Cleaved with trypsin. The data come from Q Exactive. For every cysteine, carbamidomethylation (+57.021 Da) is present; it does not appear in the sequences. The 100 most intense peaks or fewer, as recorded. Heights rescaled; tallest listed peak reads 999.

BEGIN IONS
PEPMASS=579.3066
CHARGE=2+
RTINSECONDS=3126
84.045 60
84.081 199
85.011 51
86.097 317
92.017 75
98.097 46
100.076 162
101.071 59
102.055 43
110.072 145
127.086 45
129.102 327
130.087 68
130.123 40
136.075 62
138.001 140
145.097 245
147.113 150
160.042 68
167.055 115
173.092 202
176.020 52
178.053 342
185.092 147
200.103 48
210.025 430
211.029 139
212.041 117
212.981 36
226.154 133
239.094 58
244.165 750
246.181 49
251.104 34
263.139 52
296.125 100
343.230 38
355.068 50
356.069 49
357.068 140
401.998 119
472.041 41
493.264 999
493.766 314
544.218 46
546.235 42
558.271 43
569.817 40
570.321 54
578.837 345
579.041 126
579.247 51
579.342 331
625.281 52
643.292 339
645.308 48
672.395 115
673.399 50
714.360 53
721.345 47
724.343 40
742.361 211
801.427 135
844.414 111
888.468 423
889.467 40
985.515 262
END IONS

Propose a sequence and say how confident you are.
* ATPSETEVVPK (confidence 99%)

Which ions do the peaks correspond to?
147.113 -> y1, 244.165 -> y2, 343.230 -> y3, 672.395 -> y6, 801.427 -> y7, 888.468 -> y8, 985.515 -> y9, 493.264 -> y9(2+), 173.092 -> b2, 129.102 -> y1-H2O, 130.087 -> y1-NH3, 226.154 -> y2-H2O, 145.097 -> a2, 185.092 -> internal PS, 643.292 -> internal PSETEV, 84.045 -> E-H2O immonium, 84.081 -> K-NH3 immonium, 102.055 -> E immonium, 493.766 -> y9(2+)+i, 673.399 -> y6+i, 889.467 -> y8+i

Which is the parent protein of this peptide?
Proton pump-interactor 1 (PPI1, O23144), residues 398 to 408; number of other genes with the same peptide: 4.

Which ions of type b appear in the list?
b2.